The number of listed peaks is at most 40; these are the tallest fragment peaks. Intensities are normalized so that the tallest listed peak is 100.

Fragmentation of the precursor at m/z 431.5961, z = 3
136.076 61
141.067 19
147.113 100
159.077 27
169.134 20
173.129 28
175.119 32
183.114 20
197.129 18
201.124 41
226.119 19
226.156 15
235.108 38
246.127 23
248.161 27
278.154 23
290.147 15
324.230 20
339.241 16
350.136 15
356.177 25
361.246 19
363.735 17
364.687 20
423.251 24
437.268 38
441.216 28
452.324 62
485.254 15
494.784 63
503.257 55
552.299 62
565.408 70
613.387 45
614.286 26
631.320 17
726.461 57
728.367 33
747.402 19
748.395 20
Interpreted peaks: y1 175.119 | y2 290.147 | y4 503.257 | y5 631.320 | y6 728.367 | y6^2+ 364.687 | b2 226.156 | b3 339.241 | b4 452.324 | b5 565.408 | y4-18 485.254 | y5-17 614.286 | y6-17^2+ 356.177 | internal PIL 324.230
Best candidate: KPILIPQNVDR - 99%
PTMs: none
Matched intensity: 32%
Cleavages seen: 8 of 10
Order not fixed by the main ion series: K1-P2, N8-V9

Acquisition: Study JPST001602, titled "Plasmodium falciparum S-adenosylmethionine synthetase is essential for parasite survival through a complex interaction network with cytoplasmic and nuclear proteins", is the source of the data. The sample: organism: Plasmodium falciparum; strain: NF54; extract: streptavidin pull-down of biotinylated proteins; method: nanoLC-MS/MS Orbitrap Exploris 480 DDA positive mode. Peptides were produced with trypsin as the protease. The fragmentation method was HCD.